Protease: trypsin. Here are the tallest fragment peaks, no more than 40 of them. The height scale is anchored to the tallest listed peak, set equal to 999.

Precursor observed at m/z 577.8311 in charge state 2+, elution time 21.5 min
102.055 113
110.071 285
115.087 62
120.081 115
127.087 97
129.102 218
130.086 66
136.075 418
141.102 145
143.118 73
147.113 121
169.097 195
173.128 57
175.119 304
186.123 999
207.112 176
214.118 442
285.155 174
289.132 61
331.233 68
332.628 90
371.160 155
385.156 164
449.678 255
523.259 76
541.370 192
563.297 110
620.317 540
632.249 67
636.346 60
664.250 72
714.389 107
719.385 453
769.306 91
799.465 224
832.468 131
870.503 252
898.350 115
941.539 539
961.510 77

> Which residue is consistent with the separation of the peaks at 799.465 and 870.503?
Gap of 71.038 observed, consistent with residue mass 71.037 for alanine (A).

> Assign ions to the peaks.
a2 186.12 | y10 941.54 | b2 214.12 | y9 870.50 | y8 799.47 | y1-H2O 129.10 | y5 541.37 | b3 285.16 | y1 147.11 | y3 331.23 | y1-NH3 130.09

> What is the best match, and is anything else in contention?
1. NVAAGSNPIALK (confidence 0.99)